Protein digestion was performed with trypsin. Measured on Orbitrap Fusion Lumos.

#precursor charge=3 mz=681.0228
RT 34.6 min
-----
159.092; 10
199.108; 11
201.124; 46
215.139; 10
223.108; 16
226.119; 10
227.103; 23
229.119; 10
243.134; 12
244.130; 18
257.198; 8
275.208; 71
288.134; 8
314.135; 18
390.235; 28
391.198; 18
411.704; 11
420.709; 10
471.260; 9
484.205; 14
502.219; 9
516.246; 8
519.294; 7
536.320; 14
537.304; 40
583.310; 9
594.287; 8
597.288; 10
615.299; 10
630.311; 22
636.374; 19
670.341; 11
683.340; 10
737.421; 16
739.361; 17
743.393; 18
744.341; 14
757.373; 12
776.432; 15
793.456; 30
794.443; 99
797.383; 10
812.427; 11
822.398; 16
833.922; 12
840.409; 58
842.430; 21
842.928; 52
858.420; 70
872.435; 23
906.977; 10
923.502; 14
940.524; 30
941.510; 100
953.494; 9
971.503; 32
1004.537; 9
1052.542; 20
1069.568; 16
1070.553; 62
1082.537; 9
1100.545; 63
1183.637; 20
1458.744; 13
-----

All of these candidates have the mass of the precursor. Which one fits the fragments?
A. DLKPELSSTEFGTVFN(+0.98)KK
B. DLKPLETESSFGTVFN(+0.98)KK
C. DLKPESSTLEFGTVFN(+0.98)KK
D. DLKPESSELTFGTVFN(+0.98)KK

The answer is C, DLKPESSTLEFGTVFN(+0.98)KK. Tally of matched b and y ions: 16 for A, 12 for B, 20 for C and 16 for D.

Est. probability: 95%
Assignments:
199.108 → internal PE-CO
201.124 → a2+
215.139 → internal TL
227.103 → internal PE
229.119 → b2+
243.134 → internal LE
244.130 → internal N(+0.98)K
257.198 → y2-H2O+
275.208 → y2+
314.135 → internal PES
390.235 → y3+
391.198 → internal FN(+0.98)K
420.709 → b8-H2O++
471.260 → y8++
502.219 → internal PESST
519.294 → y4-H2O+
537.304 → y4+
583.310 → b5+
615.299 → internal PESSTL
636.374 → y5+
670.341 → b6+
737.421 → y6+
739.361 → b7-H2O+
757.373 → b7+
776.432 → y7-H2O+
794.443 → y7+
833.922 → y15-H2O++
840.409 → b8-H2O+
842.928 → y15++
858.420 → b8+
906.977 → y16++
923.502 → y8-H2O+
941.510 → y8+
953.494 → b9-H2O+
971.503 → b9+
1052.542 → y9-H2O+
1070.553 → y9+
1082.537 → b10-H2O+
1100.545 → b10+
1183.637 → y10+
1458.744 → y13+